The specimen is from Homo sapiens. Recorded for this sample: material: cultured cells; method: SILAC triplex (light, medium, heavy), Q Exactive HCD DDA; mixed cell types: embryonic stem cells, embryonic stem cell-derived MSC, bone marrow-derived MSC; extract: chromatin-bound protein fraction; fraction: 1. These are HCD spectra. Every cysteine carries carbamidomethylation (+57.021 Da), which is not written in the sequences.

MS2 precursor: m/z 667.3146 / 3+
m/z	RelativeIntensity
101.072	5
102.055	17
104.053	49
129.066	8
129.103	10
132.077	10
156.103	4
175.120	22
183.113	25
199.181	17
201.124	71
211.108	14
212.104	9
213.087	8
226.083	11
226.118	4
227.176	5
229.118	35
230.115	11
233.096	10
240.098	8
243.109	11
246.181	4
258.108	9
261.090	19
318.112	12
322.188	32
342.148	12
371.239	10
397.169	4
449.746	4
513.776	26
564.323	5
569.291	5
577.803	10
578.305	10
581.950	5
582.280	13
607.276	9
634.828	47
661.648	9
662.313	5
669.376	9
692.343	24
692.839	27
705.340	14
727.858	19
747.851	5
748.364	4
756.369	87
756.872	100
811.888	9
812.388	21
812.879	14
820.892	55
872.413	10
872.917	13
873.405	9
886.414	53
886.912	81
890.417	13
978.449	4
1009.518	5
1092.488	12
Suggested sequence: EVMEGADNQGAGEQGRPVR
Est. probability: 99%
Competing matches: none close
Mods: none
Share of listed intensity explained: 76%
Bonds covered: 11 of 18
Species: Homo sapiens
Order taken from the database: E1-V2, G10-A11, G12-R16, P17-V18
Peak identities: 101.07 [Q immonium], 102.06 [a1], 104.05 [M immonium], 129.07 [int GA], 175.12 [y1], 201.12 [a2], 211.11 [b2-H2O], 229.12 [b2], 230.12 [int EQ-CO], 233.10 [int ME-CO], 240.10 [int EQ-H2O], 243.11 [int NQ], 258.11 [int EQ], 261.09 [int ME], 318.11 [int MEG], 342.15 [b3-H2O], 371.24 [y3], 449.75 [y8(2+)], 513.78 [y10(2+)], 569.29 [y11-NH3(2+)], 577.80 [y11(2+)], 578.31 [y11(2+) isotope], 634.83 [y12(2+)], 661.65 [parent-NH3(3+)], 692.34 [y13(2+)], 692.84 [y13(2+) isotope], 727.86 [y14(2+)], 747.85 [y15-NH3(2+)], 756.37 [y15(2+)], 756.87 [y15(2+) isotope], 811.89 [y16-H2O(2+)], 812.39 [y16-NH3(2+)], 820.89 [y16(2+)], 886.41 [y17(2+)], 886.91 [y17(2+) isotope], 1009.52 [y10-NH3]